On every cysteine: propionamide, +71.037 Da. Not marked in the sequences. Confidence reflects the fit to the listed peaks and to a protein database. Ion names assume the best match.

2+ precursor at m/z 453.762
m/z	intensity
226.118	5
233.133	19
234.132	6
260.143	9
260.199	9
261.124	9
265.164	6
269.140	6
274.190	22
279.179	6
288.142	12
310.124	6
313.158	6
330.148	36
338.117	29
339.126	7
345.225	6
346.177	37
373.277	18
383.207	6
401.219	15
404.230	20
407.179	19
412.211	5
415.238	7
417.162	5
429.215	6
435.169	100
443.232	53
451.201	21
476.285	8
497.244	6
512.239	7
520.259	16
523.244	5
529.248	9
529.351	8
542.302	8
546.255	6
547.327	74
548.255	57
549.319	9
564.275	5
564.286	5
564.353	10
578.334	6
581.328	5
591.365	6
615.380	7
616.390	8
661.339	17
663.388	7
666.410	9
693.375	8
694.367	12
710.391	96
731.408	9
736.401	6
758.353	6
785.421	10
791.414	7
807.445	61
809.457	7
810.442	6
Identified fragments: 260.20 [y_2], 373.28 [y_3], 547.33 [y_4], 710.39 [y_5], 807.45 [y_6], 404.23 [y_6²⁺], 693.38 [y_5-NH3], 401.22 [int CII], 435.17 [int PYC], 451.20 [int YCI], 548.26 [int PYCI], 564.29 [int YCII], 661.34 [int PYCII]
Matches:
1. VPYCIIK: 98%
Mods: only the fixed ones
Intensity explained: 48%
Bonds covered: 5 of 6
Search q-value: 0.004
Observed mass: 905.509 Da
Termini: one end was not made by the enzyme

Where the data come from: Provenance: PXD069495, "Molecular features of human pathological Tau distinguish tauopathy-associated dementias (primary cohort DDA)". Organism of origin: Homo sapiens. Recorded for this sample: material: cerebral cortex; clinical group: Alzheimer disease; extract: sarkosyl-insoluble fraction. Proteolysis was carried out with trypsin. Analysis was carried out on timsTOF Pro.